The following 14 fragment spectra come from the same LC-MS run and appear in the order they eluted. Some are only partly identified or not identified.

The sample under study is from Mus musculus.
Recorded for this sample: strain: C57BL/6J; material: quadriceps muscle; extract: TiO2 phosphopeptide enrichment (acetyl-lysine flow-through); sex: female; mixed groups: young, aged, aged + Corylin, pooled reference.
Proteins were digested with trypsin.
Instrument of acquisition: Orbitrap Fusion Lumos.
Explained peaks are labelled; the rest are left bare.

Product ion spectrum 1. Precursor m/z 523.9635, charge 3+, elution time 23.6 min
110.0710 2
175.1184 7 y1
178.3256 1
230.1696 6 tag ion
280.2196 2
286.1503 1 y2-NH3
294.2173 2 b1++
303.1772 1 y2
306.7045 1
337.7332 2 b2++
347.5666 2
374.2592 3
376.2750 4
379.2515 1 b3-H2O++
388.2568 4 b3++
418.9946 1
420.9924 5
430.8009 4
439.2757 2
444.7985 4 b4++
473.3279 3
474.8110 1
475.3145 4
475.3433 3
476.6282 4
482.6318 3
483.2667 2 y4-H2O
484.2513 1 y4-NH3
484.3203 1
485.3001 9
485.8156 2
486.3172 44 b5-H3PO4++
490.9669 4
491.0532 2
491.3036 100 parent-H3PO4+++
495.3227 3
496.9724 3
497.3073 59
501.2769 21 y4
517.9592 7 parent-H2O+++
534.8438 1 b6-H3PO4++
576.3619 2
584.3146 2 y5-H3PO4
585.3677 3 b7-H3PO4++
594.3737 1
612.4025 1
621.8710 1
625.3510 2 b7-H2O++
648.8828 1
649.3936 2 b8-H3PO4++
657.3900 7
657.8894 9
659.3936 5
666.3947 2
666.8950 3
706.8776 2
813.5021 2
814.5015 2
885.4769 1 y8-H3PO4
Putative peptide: (tmt)-K(tmt)STLT(ph)PTQR
ID confidence: almost certain, 99%

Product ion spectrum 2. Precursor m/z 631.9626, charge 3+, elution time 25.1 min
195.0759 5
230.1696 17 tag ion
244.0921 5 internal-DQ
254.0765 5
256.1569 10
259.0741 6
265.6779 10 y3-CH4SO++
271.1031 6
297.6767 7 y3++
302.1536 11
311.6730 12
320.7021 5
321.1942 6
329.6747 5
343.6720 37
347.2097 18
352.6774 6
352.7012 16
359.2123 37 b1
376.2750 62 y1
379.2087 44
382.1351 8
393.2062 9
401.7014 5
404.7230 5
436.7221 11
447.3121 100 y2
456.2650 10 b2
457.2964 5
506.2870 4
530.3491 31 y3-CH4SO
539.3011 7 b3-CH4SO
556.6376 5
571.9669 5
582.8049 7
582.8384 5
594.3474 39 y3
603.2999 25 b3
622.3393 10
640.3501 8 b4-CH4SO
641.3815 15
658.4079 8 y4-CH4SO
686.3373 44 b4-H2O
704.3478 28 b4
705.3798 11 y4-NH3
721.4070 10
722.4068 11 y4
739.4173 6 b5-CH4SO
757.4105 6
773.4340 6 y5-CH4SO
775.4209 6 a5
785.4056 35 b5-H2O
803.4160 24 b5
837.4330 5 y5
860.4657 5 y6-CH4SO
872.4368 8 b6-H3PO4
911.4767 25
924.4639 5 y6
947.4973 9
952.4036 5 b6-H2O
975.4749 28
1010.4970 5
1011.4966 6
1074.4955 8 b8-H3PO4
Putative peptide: (tmt)-EPM(ox)TVS(ph)SDQM(ox)AK(tmt)
ID confidence: highly likely, 95%

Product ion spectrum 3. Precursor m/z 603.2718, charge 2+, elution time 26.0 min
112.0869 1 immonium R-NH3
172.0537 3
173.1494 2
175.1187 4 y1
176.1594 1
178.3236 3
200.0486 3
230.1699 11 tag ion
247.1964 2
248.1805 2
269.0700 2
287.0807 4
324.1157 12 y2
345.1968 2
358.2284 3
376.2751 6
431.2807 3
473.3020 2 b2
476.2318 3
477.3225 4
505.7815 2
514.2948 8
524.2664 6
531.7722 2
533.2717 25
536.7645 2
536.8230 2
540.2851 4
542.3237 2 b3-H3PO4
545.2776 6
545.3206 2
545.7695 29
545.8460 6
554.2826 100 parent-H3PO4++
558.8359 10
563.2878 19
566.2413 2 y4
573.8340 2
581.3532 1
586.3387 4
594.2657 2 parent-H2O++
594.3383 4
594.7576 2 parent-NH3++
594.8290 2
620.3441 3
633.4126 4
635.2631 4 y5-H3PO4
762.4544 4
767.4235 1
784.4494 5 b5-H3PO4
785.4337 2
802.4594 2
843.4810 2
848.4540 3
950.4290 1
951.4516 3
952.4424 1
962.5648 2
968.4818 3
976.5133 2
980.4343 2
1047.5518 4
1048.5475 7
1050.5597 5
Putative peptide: (tmt)-SRS(ph)LEC(mmts)R
ID confidence: highly likely, 95%

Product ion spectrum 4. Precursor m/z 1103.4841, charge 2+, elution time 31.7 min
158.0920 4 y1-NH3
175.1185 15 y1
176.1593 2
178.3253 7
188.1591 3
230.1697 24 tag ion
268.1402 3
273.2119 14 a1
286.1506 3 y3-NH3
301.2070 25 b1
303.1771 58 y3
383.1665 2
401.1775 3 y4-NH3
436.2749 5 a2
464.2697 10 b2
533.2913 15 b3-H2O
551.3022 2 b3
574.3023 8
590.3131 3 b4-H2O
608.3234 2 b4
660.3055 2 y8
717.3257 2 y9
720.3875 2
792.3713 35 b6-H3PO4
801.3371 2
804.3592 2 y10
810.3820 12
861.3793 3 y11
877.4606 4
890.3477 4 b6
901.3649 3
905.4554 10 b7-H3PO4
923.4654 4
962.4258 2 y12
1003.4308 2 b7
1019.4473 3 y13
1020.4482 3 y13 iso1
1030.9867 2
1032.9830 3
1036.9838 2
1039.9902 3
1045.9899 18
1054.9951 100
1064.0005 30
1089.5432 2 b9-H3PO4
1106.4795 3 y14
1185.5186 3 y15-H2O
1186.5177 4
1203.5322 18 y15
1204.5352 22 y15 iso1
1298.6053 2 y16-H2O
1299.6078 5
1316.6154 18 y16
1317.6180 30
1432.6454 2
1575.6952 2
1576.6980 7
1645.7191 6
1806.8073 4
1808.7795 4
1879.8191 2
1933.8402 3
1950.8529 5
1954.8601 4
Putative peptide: (tmt)-AYSGS(ph)DLPSGTGSGGGGADGAR
ID confidence: more likely than not, 75%
Other contenders: (tmt)-AYS(ph)GSDLPSGTGSGGGGADGAR (less likely, 25%)
Positional isomers that this scan does not fully resolve.

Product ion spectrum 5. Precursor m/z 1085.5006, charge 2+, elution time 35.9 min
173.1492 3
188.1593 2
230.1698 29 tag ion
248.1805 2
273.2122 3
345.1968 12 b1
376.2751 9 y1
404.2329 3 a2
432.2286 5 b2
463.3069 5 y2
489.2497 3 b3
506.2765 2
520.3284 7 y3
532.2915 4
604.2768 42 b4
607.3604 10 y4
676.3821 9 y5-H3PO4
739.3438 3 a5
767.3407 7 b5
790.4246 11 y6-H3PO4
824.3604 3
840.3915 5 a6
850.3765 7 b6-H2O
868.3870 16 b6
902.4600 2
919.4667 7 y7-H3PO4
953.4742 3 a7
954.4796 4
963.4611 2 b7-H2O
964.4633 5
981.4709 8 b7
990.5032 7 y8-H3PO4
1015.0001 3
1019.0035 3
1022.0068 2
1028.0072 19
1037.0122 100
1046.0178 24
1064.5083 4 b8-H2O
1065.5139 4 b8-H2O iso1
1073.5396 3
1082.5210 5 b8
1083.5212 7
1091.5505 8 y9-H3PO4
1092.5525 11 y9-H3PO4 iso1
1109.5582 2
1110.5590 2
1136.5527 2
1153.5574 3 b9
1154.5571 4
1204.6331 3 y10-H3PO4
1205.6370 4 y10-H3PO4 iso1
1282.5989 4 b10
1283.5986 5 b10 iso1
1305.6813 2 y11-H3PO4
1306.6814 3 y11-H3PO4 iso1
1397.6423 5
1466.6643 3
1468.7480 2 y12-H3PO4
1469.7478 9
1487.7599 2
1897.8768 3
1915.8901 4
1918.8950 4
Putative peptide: (tmt)-DSGDYTITAENS(ph)SGSK(tmt)
ID confidence: almost certain, 98%

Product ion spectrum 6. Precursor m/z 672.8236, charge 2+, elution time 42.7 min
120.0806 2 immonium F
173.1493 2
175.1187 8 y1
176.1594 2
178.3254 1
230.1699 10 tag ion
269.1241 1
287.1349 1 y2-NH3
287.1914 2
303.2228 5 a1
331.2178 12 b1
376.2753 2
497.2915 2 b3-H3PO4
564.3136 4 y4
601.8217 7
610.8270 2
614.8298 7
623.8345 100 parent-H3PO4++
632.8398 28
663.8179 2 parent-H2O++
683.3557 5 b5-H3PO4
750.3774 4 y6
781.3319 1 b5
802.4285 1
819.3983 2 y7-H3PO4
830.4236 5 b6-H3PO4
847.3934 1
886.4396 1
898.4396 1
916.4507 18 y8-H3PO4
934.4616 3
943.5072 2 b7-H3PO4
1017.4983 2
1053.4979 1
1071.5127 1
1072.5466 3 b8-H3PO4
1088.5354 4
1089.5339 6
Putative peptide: (tmt)-TPS(ph)GEFLER
ID confidence: highly likely, 95%

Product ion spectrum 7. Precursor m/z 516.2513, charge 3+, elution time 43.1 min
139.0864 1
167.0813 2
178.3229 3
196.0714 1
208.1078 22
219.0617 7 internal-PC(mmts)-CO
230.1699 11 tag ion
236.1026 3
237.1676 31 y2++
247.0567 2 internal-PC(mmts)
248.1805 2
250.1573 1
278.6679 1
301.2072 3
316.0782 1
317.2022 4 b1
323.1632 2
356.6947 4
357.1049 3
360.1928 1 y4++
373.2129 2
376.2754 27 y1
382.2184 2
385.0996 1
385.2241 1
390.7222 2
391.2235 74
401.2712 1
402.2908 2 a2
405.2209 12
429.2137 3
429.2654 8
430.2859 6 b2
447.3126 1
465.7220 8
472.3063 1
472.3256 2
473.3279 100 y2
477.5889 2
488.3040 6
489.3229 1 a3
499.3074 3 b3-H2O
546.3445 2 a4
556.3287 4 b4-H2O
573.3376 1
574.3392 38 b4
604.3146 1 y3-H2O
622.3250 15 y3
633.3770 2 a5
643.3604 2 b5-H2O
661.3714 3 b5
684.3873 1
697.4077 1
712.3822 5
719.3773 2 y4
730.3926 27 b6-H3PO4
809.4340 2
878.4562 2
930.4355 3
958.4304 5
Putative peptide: (tmt)-SLSGSS(ph)PC(mmts)PK(tmt)
ID confidence: highly likely, 95%

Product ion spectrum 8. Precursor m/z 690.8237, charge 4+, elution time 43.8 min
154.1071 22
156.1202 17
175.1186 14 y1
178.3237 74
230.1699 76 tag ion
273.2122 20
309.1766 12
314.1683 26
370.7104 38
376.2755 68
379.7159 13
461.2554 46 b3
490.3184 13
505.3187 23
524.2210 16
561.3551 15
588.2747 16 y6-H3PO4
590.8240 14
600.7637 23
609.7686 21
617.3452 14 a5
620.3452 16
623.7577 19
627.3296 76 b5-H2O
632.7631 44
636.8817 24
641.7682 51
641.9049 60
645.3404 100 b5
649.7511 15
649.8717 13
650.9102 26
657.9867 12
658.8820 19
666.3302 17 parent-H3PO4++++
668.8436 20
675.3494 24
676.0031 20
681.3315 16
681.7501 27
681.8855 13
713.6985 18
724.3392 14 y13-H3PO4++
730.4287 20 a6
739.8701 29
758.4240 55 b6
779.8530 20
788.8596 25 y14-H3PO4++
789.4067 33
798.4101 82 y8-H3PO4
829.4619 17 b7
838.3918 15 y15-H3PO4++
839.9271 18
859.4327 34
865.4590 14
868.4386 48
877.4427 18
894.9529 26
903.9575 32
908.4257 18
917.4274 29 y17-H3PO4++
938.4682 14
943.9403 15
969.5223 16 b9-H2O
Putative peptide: (tmt)-SSGPSLAGTVESRPQT(ph)PLS(ph)EASGR
ID confidence: about even, 55%
Other contenders: (tmt)-SSGPSLAGTVESRPQT(ph)PLSEAS(ph)GR (less likely, 20%); (tmt)-SSGPSLAGTVES(ph)RPQTPLS(ph)EASGR (less likely, 10%); other (less likely, 15%)
Positional isomers that this scan does not fully resolve.

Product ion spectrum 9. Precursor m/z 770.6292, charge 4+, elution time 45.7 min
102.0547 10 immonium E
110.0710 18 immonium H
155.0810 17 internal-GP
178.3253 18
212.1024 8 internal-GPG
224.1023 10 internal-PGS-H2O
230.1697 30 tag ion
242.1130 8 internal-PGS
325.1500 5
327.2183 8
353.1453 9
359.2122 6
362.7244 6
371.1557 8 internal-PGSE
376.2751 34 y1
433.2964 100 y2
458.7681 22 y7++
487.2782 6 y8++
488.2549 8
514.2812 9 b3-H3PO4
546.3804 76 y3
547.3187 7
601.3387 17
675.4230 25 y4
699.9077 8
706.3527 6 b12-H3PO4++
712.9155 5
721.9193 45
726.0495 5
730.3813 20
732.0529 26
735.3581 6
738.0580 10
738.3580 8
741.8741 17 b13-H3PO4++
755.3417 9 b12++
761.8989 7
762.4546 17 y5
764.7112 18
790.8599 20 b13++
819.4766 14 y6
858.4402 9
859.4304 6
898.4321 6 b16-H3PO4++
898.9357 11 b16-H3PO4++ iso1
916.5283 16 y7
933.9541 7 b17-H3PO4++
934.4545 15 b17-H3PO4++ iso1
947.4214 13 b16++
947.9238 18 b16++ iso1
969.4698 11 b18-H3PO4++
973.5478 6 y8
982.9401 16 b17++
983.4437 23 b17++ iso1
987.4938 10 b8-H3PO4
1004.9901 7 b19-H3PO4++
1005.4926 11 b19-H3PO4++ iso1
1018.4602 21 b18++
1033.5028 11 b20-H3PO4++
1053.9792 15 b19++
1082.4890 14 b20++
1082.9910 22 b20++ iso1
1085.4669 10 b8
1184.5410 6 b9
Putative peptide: (tmt)-S(ph)QSASSIDVSTHAPSEAAAGPGSELGK(tmt)
ID confidence: less likely, 35%
Other contenders: (tmt)-SQS(ph)ASSIDVSTHAPSEAAAGPGSELGK(tmt) (less likely, 35%); (tmt)-SQSAS(ph)SIDVSTHAPSEAAAGPGSELGK(tmt) (less likely, 15%); (tmt)-SQSASS(ph)IDVSTHAPSEAAAGPGSELGK(tmt) (less likely, 5%)
Positional isomers that this scan does not fully resolve.

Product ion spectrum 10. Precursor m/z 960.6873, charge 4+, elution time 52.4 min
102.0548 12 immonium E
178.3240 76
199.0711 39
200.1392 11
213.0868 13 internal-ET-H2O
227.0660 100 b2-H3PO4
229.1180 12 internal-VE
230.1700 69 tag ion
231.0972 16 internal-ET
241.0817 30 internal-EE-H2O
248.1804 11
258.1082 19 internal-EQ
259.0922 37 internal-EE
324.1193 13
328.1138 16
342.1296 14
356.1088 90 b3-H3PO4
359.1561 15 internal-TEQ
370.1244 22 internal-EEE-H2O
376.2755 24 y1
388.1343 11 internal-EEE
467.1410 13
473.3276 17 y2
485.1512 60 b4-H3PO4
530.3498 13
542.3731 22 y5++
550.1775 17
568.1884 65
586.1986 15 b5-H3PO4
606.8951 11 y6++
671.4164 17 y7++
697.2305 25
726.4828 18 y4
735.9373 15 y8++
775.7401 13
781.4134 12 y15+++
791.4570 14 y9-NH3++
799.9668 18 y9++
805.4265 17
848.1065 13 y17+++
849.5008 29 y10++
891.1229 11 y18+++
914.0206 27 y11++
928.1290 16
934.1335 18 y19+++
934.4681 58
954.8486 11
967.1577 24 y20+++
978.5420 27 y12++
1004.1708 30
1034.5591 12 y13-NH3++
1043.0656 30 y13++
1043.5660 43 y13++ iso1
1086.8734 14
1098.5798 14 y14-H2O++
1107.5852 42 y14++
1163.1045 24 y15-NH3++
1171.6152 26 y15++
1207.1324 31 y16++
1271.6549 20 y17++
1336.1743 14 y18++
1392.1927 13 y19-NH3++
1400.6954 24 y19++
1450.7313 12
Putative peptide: (ac)-S(ph)DEETEQVEEEAQEEEEVQEEEK(tmt)PRPK(tmt)
ID confidence: almost certain, 99%

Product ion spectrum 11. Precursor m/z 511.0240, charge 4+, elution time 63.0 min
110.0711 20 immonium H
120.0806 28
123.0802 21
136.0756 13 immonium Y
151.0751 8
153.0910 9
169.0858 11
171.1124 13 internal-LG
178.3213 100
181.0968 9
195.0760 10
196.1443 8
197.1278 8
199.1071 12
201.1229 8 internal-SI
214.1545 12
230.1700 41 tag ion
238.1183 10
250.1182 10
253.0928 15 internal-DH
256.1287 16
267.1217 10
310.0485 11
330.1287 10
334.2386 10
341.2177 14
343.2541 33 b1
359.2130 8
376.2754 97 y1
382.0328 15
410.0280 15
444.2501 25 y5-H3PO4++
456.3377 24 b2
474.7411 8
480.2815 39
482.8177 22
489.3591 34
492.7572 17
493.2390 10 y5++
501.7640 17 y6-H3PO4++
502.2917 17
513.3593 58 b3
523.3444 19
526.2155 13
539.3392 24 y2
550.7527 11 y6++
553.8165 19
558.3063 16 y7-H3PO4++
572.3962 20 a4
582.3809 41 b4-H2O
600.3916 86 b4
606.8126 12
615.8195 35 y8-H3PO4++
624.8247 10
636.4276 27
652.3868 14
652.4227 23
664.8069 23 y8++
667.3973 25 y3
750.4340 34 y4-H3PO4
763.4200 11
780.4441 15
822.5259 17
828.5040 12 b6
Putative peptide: (tmt)-LLGSIDIDHT(ph)QYK(tmt)
ID confidence: almost certain, 99%

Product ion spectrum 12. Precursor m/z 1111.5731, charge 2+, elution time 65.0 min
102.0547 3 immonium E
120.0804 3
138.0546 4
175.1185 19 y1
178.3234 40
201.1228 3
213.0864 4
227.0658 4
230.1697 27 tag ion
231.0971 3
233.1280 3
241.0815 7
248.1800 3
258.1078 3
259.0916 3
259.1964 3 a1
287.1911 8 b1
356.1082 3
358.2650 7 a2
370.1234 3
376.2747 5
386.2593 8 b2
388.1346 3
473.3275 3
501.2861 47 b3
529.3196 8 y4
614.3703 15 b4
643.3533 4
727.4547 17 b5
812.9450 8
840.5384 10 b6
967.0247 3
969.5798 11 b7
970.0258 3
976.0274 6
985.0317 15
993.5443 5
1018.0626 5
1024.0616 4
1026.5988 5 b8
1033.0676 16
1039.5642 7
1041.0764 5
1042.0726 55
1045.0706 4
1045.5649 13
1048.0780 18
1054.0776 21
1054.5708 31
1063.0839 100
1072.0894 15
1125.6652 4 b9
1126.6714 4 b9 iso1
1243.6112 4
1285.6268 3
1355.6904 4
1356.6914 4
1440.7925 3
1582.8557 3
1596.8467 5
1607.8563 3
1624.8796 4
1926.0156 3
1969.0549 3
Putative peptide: (tmt)-GVDLLLEGVQGESS(ph)PTRR
ID confidence: more likely than not, 80%
Other contenders: (tmt)-GVDLLLEGVQGES(ph)SPTRR (less likely, 20%)
Positional isomers that this scan does not fully resolve.

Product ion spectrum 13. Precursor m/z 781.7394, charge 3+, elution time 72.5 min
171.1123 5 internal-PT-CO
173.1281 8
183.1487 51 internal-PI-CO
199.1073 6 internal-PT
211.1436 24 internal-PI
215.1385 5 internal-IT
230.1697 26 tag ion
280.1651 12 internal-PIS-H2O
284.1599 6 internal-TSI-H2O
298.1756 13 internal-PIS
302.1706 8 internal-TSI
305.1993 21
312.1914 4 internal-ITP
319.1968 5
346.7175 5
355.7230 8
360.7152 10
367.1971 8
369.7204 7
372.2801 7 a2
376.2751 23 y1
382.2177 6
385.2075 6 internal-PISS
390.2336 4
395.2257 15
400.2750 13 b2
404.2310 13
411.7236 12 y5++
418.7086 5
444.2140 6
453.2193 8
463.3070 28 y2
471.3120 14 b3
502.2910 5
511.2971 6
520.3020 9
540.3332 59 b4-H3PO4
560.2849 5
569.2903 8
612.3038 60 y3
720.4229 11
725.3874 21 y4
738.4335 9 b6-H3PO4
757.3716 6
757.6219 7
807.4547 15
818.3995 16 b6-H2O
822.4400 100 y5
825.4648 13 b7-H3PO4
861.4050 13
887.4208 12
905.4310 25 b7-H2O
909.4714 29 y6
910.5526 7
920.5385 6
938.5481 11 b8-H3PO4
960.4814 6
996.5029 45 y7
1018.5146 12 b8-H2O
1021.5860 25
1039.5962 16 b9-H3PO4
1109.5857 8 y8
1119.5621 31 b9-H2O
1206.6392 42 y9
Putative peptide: (tmt)-GLAS(ph)PTSITPISSPLC(mmts)SK(tmt)
ID confidence: almost certain, 99%

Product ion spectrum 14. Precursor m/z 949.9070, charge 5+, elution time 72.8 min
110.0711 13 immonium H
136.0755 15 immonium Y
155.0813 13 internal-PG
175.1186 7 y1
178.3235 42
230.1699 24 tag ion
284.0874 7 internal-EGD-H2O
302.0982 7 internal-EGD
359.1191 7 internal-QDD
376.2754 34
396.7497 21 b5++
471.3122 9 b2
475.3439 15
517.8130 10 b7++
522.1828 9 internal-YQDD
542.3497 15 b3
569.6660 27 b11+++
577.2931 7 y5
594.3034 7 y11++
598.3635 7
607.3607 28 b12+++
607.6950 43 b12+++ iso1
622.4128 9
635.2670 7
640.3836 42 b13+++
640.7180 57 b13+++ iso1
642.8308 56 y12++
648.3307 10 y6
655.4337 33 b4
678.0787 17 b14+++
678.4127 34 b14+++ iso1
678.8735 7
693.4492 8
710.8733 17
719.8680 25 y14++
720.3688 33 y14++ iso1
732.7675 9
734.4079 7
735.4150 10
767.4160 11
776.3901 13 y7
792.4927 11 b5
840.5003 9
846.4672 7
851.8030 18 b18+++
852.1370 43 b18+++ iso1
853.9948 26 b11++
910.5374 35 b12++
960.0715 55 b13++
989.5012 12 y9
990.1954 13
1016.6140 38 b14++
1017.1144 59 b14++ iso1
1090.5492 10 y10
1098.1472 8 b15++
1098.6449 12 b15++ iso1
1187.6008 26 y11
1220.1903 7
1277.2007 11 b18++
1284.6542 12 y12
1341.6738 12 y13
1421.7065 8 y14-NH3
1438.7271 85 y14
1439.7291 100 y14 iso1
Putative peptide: (tmt)-LQAIHLEGEK(tmt)EIVIYQDDLEGDVQIPGPPTNVQASEVSR
ID confidence: almost certain, 99%